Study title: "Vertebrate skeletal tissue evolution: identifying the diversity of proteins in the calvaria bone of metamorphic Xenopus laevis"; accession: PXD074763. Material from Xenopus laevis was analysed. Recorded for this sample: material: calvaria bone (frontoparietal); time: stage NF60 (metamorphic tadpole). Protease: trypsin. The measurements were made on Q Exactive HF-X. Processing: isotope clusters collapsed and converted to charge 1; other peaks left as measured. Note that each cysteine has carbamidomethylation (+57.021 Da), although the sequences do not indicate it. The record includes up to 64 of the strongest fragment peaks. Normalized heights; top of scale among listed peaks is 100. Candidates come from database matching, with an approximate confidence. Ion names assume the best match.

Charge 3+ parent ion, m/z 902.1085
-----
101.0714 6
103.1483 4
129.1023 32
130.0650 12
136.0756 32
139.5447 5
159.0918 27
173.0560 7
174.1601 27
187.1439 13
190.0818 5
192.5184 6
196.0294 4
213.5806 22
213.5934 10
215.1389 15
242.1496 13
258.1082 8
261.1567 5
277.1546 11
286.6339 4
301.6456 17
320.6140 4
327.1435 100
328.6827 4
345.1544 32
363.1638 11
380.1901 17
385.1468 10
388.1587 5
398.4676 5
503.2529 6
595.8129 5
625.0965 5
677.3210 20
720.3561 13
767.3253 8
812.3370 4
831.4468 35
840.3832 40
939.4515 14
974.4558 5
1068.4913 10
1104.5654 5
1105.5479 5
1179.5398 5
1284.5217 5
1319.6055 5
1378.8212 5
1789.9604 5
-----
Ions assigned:
261.16 → y(2)
503.25 → y(4)
677.32 → y(6)
840.38 → y(7)
939.45 → y(8)
1068.49 → y(9)
215.14 → b(2)
1104.57 → b(9)
129.10 → y(1)-H2O
1179.54 → y(10)-NH3
974.46 → b(8)-NH3
187.14 → a(2)
101.07 → Imm-Q
136.08 → Imm-Y
Plausible peptides:
1) TIIQYEENIQYLQEVYSSNQNK, probability 0.90
Error: +0.3 ppm; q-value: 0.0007; Observed mass: 2703.304 Da; Order not fixed by the main ion series: T1-I2, I3-I9, Q10-Q13, N19-Q20, N21-K22